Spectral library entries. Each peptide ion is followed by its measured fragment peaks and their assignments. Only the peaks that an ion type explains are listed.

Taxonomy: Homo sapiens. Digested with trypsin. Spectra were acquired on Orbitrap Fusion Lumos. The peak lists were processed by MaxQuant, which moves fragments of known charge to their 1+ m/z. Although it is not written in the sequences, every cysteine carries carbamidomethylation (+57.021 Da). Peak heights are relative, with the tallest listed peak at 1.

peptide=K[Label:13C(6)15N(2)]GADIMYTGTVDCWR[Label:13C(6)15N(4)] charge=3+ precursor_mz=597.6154
136.076 Th, 1.000 = imm Y
185.128 Th, 0.118 = y1
380.203 Th, 0.065 = b4
493.287 Th, 0.151 = b5
531.238 Th, 0.189 = y3
624.328 Th, 0.408 = b6
646.265 Th, 0.741 = y4
745.334 Th, 0.381 = y5
787.389 Th, 0.374 = b7
846.383 Th, 0.166 = y6
885.390 Th, 0.250 = y7-H2O
903.403 Th, 0.368 = y7
945.455 Th, 0.108 = b9
986.438 Th, 0.185 = y8-H2O
1004.445 Th, 0.101 = y8
1028.497 Th, 0.118 = b10-H2O
1046.510 Th, 0.065 = b10
Reliability: high

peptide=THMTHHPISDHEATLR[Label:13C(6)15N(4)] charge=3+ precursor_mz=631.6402
110.071 Th, 0.025 = imm H
185.127 Th, 0.017 = y1
239.113 Th, 0.097 = b2
370.154 Th, 0.038 = b3
373.164 Th, 0.021 = b6++
469.733 Th, 0.014 = y8++
470.296 Th, 0.017 = y4
507.213 Th, 0.023 = HMTH internal
580.269 Th, 0.015 = a5
599.338 Th, 0.019 = y5
608.261 Th, 0.028 = b5
736.398 Th, 0.077 = y6
745.322 Th, 0.052 = b6
851.424 Th, 0.013 = y7
938.459 Th, 0.049 = y8
1051.544 Th, 0.015 = y9
1148.594 Th, 0.350 = y10
1267.645 Th, 0.021 = y11-H2O
1285.653 Th, 0.059 = y11
1422.710 Th, 0.024 = y12
1523.765 Th, 0.056 = y13
1654.800 Th, 0.265 = y14
1791.859 Th, 0.104 = y15
1892.909 Th, 1.000 = prec
Reliability: high

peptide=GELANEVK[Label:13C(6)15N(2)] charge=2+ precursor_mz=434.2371
137.117 Th, 0.132 = y1-H2O
155.127 Th, 0.115 = y1
157.134 Th, 0.043 = LA-CO internal
159.077 Th, 0.360 = a2
185.128 Th, 0.055 = LA internal
187.072 Th, 0.335 = b2
244.093 Th, 0.046 = NE internal
254.196 Th, 0.117 = y2
272.160 Th, 0.095 = a3
300.156 Th, 0.061 = b3
315.131 Th, 0.107 = ANE internal
343.162 Th, 0.043 = NEV internal
365.228 Th, 0.031 = y3-H2O
383.239 Th, 0.030 = y3
414.200 Th, 0.048 = ANEV internal
428.215 Th, 0.101 = ELAN internal
497.280 Th, 0.307 = y4
568.319 Th, 0.754 = y5
681.403 Th, 1.000 = y6
Reliability: high

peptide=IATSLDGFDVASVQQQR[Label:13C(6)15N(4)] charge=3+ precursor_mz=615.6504
120.081 Th, 0.248 = imm F
157.134 Th, 0.069 = a2
185.128 Th, 0.193 = b2
201.123 Th, 0.075 = SL internal
285.155 Th, 0.063 = y4++
355.199 Th, 0.080 = b4-H2O
441.244 Th, 0.212 = y3
569.304 Th, 0.707 = y4
601.322 Th, 0.079 = b6
668.372 Th, 0.224 = y5
755.404 Th, 1.000 = y6
808.426 Th, 0.115 = y7-H2O
826.442 Th, 0.828 = y7
902.428 Th, 0.138 = b9-H2O
920.436 Th, 0.453 = b9
925.510 Th, 0.100 = y8
1001.496 Th, 0.090 = b10-H2O
1019.501 Th, 0.104 = b10
1040.534 Th, 0.144 = y9
Reliability: high

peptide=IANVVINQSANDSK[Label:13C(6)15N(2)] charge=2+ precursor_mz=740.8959
157.134 Th, 0.062 = a2
186.123 Th, 0.074 = NV-CO internal
214.119 Th, 0.037 = NV internal
285.156 Th, 0.040 = ANV internal
299.171 Th, 0.486 = b3
313.187 Th, 0.076 = NVV internal
370.245 Th, 0.185 = a4
384.224 Th, 0.139 = ANVV internal
398.240 Th, 0.180 = b4
471.228 Th, 0.076 = y4
480.283 Th, 0.095 = b5-NH3
497.308 Th, 0.103 = b5
629.298 Th, 0.098 = y6
757.359 Th, 0.072 = y7
854.374 Th, 0.062 = y8-NH3
871.401 Th, 0.533 = y8
967.460 Th, 0.039 = y9-NH3
984.485 Th, 0.872 = y9
1083.553 Th, 1.000 = y10
1182.626 Th, 0.161 = y11
1296.660 Th, 0.070 = y12
Reliability: high